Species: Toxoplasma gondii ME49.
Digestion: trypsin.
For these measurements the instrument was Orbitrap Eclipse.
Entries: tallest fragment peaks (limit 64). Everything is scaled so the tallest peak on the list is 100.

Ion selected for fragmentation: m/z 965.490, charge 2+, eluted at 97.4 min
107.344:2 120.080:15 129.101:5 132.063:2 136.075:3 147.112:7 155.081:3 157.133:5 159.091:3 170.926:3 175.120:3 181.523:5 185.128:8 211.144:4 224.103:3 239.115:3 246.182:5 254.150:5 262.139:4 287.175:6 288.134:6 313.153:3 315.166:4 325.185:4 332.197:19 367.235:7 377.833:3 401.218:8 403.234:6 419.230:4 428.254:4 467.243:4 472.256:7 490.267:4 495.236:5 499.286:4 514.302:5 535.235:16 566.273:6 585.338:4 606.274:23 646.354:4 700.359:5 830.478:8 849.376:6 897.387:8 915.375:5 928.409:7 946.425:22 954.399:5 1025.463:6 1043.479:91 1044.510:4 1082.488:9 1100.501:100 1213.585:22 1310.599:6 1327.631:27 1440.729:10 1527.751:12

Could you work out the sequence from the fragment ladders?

Precursor m/z 965.490, charge 2+, neutral mass 1928.965 Da.

Take water plus a proton (19.018) as the start and read the y series from the C-terminus:
y1 147.112: +128.094 = K
y2 262.139: +115.027 = D
y ion 535.235: +273.096 = possibly C(+57.02) + L/I, or S + W (order not shown)
y ion 606.274: +71.039 = A
y ion 849.376: +243.102 = possibly D + K, or D + Q, or E + N, or G + W (order not shown)
y ion 946.425: +97.049 = P
y ion 1043.479: +97.054 = P
y ion 1100.501: +57.022 = G
y ion 1213.585: +113.084 = L/I
y ion 1327.631: +114.046 = N
y ion 1527.751: +200.120 = possibly L/I + S, or T + V (order not shown)
Mass difference, last y ion to MH+: 402.22 = unidentified residues

b series, N-terminal end first, starting from the mass of a proton (1.007):
b2 185.128: +184.121 = possibly A + L/I (order not shown)
b3 332.197: +147.069 = F
b4 403.234: +71.037 = A
b5 490.267: +87.033 = S
b ion 830.478: +340.211 = unidentified residues

The complement of y 1327.631 lies 113.08 from b 490.267: L/I

Partial sequence: [gap 184.121]FASLNLGPP[gap 243.102]A[gap 273.096]DK. Each L may be isoleucine.

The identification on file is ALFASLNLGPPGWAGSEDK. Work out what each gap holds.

AL weighs 184.121, for the gap of 184.121.
GW weighs 243.101, for the gap of 243.102.
GSE weighs 273.096, for the gap of 273.096.
The whole peptide comes to 1928.963 Da, against 1928.965 measured.

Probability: 99%
Fragment assignments:
* 120.080 = immonium F
* 129.101 = y1-H2O
* 147.112 = y1
* 155.081 = int(GP)
* 157.133 = a2
* 159.091 = immonium W
* 185.128 = b2
* 262.139 = y2
* 315.166 = int(SLN)
* 332.197 = b3
* 403.234 = b4
* 419.230 = int(LFAS)
* 428.254 = int(SLNL)
* 472.256 = b5-H2O
* 490.267 = b5
* 535.235 = y5
* 566.273 = int(PPGWAG)
* 585.338 = b6-H2O
* 606.274 = y6
* 830.478 = b8
* 849.376 = y8
* 928.409 = y9-H2O
* 946.425 = y9
* 1025.463 = y10-H2O
* 1043.479 = y10
* 1082.488 = y11-H2O
* 1100.501 = y11
* 1213.585 = y12
* 1310.599 = y13-NH3
* 1327.631 = y13
* 1527.751 = y15